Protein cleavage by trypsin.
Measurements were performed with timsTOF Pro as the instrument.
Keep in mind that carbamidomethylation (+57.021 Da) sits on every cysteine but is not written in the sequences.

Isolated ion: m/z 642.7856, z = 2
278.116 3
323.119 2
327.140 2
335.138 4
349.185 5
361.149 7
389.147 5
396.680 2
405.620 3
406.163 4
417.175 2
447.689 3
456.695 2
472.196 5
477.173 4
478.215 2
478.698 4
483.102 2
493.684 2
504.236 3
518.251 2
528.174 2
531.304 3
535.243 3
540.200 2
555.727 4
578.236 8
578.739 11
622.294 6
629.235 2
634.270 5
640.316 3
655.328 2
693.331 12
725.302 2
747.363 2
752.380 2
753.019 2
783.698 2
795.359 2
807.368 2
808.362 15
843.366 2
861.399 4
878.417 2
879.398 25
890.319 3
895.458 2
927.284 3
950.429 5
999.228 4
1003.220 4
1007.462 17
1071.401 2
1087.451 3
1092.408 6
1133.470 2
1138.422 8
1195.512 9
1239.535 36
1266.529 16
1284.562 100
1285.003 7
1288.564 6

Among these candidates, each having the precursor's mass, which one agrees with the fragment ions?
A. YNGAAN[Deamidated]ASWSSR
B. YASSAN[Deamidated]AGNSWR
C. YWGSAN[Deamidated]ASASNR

A, which is YNGAAN[Deamidated]ASWSSR. Ion types: b and y; matched: 10 for A, 0 for B and 0 for C.

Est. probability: 99%
Assignments: 1284.562 precursor | 879.398 y8 | 1007.462 y10 | 808.362 y7 | 693.331 y6 | 622.294 y5 | 950.429 y9 | 634.270 precursor-NH3^2 | 389.147 b4-NH3 | 349.185 y3 | 861.399 y8-H2O | 335.138 b3 | 504.236 y10^2 | 278.116 b2